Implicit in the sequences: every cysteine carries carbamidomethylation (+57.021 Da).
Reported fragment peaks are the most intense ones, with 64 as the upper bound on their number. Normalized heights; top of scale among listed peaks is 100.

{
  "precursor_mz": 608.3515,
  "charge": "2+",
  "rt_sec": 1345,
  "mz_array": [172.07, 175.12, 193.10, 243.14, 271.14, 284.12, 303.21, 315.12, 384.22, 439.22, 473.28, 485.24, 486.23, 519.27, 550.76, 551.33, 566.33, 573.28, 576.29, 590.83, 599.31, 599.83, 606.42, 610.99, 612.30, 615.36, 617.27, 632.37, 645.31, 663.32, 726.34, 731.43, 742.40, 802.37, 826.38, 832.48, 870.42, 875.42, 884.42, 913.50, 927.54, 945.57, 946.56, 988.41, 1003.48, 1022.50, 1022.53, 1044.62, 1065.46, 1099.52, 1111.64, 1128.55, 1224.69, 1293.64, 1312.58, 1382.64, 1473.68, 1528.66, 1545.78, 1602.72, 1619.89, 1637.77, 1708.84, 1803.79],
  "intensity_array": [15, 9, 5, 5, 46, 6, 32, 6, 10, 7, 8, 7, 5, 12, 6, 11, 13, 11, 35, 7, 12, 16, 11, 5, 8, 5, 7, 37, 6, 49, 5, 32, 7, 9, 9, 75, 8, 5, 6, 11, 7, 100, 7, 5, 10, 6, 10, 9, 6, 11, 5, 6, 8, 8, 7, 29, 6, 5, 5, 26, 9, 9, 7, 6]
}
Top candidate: NGVLTVTIDKR [confident, 99%]
PTMs: none; Elemental formula: C52H94N16O17; Calculated mass: 1214.6983 Da; Precursor error: -8.1 ppm; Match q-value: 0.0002; Neutral mass: 1214.688 Da; Residues whose order the peaks leave open: T7-D9
Peaks accounted for:
172.07 → b2
175.12 → y1
243.14 → a3
271.14 → b3
303.21 → y2
384.22 → b4
473.28 → y8 2+
551.33 → y10 2+
566.33 → b6-H2O
599.83 → parent-NH3 2+
615.36 → y5-NH3
632.37 → y5
731.43 → y6
832.48 → y7
913.50 → b9
927.54 → y8-H2O
945.57 → y8
946.56 → y8 iso1
1044.62 → y9

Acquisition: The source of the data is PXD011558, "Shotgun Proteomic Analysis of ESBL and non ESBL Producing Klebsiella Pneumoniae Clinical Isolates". Material from Klebsiella pneumoniae subsp. pneumoniae KP5-1 was analysed. Proteins reduced with DTT, alkylated with iodoacetamide and digested overnight with trypsin at 37°C; analysed by shotgun LC-MS/MS on a TripleTOF 5600. Peptides were produced with trypsin as the protease. MS instrument: TripleTOF 5600.